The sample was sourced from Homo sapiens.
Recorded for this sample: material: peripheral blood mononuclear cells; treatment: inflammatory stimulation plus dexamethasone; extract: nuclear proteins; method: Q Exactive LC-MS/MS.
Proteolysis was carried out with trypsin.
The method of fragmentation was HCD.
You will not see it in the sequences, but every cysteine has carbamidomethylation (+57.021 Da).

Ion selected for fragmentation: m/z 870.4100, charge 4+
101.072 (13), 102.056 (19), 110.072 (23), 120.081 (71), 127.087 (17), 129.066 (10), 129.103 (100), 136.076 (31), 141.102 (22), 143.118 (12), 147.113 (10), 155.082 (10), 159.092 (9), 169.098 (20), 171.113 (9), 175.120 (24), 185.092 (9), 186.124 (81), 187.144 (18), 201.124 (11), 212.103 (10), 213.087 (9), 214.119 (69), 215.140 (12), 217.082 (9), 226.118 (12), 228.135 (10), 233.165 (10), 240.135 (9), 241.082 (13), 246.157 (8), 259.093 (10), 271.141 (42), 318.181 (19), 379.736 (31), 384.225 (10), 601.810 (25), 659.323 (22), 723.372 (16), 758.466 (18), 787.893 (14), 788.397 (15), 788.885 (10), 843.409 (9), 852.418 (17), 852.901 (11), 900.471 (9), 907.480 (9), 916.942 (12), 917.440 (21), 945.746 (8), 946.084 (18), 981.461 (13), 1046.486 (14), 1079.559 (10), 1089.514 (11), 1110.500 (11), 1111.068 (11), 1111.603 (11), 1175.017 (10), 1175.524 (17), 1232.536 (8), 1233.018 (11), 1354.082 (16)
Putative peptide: NVGIFLKNEDEEEEEEEKDEAEDLLGRGSR (secure, 99%)
PTMs: none
Matched intensity: 58%
Protein match: FACT complex subunit SPT16 (SUPT16H, Q9Y5B9)
Position in protein: 427-456
Stretches of unproven order: N1-V2, F5-L6, N8-E9, E20-D23, L24-S29
Explained peaks: imm E = 102.056; imm F = 120.081; int(GI-CO) = 143.118; int(GI) = 171.113; y1 = 175.120; a2 = 186.124; b2 = 214.119; int(EE-H2O) = 241.082; int(EE) = 259.093; b3 = 271.141; int(GIF) = 318.181; y7^2 = 379.736; b4 = 384.225; y11^2 = 601.810; y12^2 = 659.323; y13^2 = 723.372; y7 = 758.466; y14^2 = 787.893; y14^2 13C = 788.397; y15-H2O^2 = 843.409; y15^2 = 852.418; y16^2 = 916.942; y16^2 13C = 917.440; y24^3 = 945.746; y24^3 13C = 946.084; y17^2 = 981.461; y19^2 = 1110.500; y20^2 = 1175.017; y20^2 13C = 1175.524; y21^2 = 1232.536; y23^2 = 1354.082